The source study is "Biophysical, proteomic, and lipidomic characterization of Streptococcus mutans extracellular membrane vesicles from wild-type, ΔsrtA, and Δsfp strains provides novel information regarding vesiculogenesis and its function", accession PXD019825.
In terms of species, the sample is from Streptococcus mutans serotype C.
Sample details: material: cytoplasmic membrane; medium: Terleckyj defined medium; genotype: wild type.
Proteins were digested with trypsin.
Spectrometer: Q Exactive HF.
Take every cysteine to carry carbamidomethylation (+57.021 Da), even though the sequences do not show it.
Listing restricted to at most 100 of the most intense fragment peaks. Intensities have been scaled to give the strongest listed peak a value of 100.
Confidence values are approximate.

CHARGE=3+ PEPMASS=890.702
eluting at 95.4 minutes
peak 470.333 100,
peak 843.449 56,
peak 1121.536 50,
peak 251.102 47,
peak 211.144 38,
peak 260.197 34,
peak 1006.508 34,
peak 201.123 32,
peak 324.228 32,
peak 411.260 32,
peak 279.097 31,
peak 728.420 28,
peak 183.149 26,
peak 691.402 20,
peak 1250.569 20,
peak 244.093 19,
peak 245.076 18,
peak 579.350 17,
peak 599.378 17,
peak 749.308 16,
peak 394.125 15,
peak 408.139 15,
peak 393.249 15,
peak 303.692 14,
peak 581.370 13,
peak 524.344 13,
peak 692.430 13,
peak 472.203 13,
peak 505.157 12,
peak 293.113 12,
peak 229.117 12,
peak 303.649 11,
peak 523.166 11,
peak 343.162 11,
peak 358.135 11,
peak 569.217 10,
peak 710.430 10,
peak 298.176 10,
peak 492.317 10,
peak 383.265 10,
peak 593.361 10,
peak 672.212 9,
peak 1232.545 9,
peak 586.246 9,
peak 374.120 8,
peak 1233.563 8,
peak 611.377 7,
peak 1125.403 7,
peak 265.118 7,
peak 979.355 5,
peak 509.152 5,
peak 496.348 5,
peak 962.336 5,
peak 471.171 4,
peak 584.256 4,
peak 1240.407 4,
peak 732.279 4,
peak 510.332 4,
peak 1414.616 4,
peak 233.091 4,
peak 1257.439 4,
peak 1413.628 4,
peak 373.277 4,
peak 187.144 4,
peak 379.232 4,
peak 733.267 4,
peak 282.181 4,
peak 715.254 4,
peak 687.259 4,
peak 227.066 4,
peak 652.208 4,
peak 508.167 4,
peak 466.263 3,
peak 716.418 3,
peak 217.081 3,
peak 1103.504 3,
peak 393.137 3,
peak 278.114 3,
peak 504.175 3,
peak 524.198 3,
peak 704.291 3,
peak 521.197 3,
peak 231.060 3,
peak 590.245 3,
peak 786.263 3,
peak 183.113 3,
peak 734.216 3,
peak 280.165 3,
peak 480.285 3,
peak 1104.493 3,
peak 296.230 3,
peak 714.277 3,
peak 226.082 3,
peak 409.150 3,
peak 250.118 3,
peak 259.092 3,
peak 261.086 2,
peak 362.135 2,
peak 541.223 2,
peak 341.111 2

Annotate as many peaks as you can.
260.20 → y(2) +IK
373.28 → y(3) +I
187.14 → y(3)^2+
470.33 → y(4) +P
599.38 → y(5) +E
728.42 → y(6) +E
843.45 → y(7) +D
1006.51 → y(8) +Y
1121.54 → y(9) +D
1250.57 → y(10) +E
1413.63 → y(11) +Y
229.12 → b(2) +DL
343.16 → b(3) +N
472.20 → b(4) +E
586.25 → b(5) +N
749.31 → b(6) +Y
979.36 → b(8) +DD
1257.44 → b(10) +YD
581.37 → y(5)-H2O
1104.49 → y(9)-NH3
1233.56 → y(10)-NH3
569.22 → b(5)-NH3
732.28 → b(6)-NH3
962.34 → b(8)-NH3
1125.40 → b(9)-NH3
1240.41 → b(10)-NH3
201.12 → a(2)
183.15 → int. PI-CO
211.14 → int. PI
217.08 → int. ED-CO
226.08 → int. NE-H2O
227.07 → int. ED-H2O
231.06 → int. DD
244.09 → int. NE
245.08 → int. ED
250.12 → int. NY-CO
251.10 → int. YD-CO
259.09 → int. EE
265.12 → int. YE-CO
278.11 → int. NY
279.10 → int. YD
293.11 → int. YE
324.23 → int. PII
358.14 → int. NEN
374.12 → int. DEE
393.14 → int. NYD
394.13 → int. YDD
408.14 → int. DYE
471.17 → int. DEEP
508.17 → int. NYDD
509.15 → int. DDYD
521.20 → int. NENY
523.17 → int. DYED

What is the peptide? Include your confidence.
DLNENYDDYDYEDYDEEPIIK (0.99)

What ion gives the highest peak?
m/z 470.333 is identified as y(4), representing the last 4 residues (PIIK), charge 1+.

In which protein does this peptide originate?
Cell wall synthase accessory phosphoprotein MacP (macP, A0AAX1K373), residues 50 to 70.

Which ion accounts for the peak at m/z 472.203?
The peak at m/z 472.203 is the ion b(4), which here means the first 4 residues (DLNE), charge 1+.

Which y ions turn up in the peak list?
y2, y3, y4, y5, y6, y7, y8, y9, y10 and y11.